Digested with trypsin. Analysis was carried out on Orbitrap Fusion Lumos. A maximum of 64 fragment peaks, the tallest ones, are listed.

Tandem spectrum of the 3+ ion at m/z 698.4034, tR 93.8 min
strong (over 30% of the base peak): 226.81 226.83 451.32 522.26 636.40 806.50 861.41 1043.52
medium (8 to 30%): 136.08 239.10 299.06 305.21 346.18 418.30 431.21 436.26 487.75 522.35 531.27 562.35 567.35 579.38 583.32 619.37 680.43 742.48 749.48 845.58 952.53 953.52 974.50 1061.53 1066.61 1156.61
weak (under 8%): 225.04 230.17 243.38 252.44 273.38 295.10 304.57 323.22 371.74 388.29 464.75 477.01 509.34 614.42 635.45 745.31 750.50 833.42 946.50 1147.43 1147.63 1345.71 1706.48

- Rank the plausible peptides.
  [+304.2071]-MFDYISLLGIGQK[+304.2071] (very high, 99%)

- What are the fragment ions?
  - Y immonium, 136.08
- tag ion, 305.21
- b1+, 436.26
- y1+, 451.32
- y2-NH3+, 562.35
- y2+, 579.38
- b2+, 583.32
- y3-NH3+, 619.37
- y3+, 636.40
- y4+, 749.48
- y5+, 806.50
- a4+, 833.42
- b4+, 861.41
- a5+, 946.50
- b5+, 974.50
- b6-H2O+, 1043.52
- b6+, 1061.53
- b7-H2O+, 1156.61

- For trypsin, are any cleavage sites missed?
  Count: 0.

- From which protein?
  Penicillin-binding protein (Bd2460, Q6MKD9), residues 411 to 423.

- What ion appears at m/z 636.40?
  At m/z 636.40 the ion is y3+, which denotes the last 3 residues (GQK), charge 1+.

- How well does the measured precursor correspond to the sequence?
  -0.2 ppm, based on a calculated m/z of 698.4035.